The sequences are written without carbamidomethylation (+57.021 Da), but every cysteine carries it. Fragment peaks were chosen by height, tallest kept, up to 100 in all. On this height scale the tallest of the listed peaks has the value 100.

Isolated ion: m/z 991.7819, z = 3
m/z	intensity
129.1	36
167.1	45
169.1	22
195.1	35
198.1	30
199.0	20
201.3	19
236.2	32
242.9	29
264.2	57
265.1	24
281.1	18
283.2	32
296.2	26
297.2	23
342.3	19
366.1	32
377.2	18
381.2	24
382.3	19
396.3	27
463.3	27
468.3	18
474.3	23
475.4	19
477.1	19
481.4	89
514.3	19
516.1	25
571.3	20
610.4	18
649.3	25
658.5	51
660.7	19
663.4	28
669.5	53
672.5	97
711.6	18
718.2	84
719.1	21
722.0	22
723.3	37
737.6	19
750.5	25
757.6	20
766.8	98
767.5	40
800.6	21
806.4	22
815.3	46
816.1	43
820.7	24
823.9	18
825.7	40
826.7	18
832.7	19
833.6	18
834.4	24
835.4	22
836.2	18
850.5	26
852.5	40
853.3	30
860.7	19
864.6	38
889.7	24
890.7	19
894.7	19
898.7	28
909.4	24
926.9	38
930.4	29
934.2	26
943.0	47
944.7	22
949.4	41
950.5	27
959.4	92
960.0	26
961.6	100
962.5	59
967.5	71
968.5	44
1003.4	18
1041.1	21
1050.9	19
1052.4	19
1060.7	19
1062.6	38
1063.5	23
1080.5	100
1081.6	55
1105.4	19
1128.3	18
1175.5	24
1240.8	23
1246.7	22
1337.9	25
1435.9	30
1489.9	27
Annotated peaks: y3 381.2 | y4 468.3 | y7 767.5 | y8 864.6 | y9 961.6 | y13 1435.9 | y15(2+) 815.3 | b3 366.1 | b5 610.4 | b6 723.3 | b7 852.5 | b8 967.5 | b9 1080.5 | y1-18 129.1 | y7-17 750.5 | y12-98 1240.8 | b4-18 463.3 | b7-18 834.4 | b8-18 949.4 | b9-18 1062.6 | b11-98 1246.7 | b12-98(2+) 672.5 | a2 201.3 | y9(2+) or b4 481.4 | y14-98(2+) or y13(2+) 718.2 | y14(2+) or y15-98(2+) 766.8 | parent-98(3+) 959.4 | b8-18 iso1 950.5 | y9 iso1 962.5 | b8 iso1 968.5 | b9-18 iso1 1063.5 | b9 iso1 1081.6
Suggested sequence: EVHDELEDLPS(+79.97)PPPPLS(+79.97)PPPTTSPHK (confidence 98%)
Modifications: phosphorylation on S11 and phosphorylation on S17; Formula: C126H195N31O48P2; Calculated monoisotopic mass: 2972.3246 Da; Precursor mass error: -0.2 ppm; Share of listed intensity explained: 47%; Bonds covered: 13 of 25; From protein: Gephyrin (GPHN, Q9NQX3); Protein positions: 178-203; Order taken from the database: E1-H3, D4-E5, P10-S11, P14-S17, P20-T22, P24-K26

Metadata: The analysed material came from Homo sapiens. Experimental condition: material: formalin-fixed paraffin-embedded brain tissue; clinical group: glioblastoma multiforme. Spectra were acquired on Orbitrap Fusion Lumos. The fragment scans are low resolution (about ±0.5 m/z).